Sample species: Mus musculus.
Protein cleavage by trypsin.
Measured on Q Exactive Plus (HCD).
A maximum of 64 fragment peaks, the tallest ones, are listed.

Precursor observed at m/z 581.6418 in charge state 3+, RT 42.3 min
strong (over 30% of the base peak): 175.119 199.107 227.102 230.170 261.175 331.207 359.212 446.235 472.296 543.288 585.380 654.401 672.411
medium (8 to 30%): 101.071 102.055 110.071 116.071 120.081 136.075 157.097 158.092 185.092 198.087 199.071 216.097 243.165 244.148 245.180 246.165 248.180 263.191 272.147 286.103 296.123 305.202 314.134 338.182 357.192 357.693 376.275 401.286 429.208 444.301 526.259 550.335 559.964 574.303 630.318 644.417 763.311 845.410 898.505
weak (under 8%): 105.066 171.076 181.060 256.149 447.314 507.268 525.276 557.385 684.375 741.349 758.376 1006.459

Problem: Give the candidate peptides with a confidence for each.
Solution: (+229.16)-EILSPESQSPN(+0.98)GVR (98%)

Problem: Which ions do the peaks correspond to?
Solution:
Q immonium: 101.071
E immonium: 102.055
int(GV): 157.097
y1-NH3: 158.092
y1: 175.119
int(SP): 185.092
int(SQ-H2O): 198.087
int(PE-CO): 199.107
int(SQ): 216.097
int(PE): 227.102
cleaved tag: 230.170
y5^2: 272.147
int(SPE-H2O): 296.123
int(SPE): 314.134
y3: 331.207
b1: 359.212
y4-NH3: 429.208
a2: 444.301
y4: 446.235
b2: 472.296
y5-NH3: 526.259
y5: 543.288
a3: 557.385
b3: 585.380
y6: 630.318
a4: 644.417
b4-H2O: 654.401
b4: 672.411
y7-NH3: 741.349
y7: 758.376
y8: 845.410
b6: 898.505

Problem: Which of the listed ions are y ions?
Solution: y1, y3, y4, y5, y6, y7 and y8.

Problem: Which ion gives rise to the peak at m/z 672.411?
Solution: What appears at m/z 672.411 is b4, namely the first 4 residues (EILS), charge 1+.

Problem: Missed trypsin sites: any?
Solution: It has none.

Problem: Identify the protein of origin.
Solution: Ribosomal RNA processing protein 1 homolog B (Rrp1b, Q91YK2), residues 152 to 165.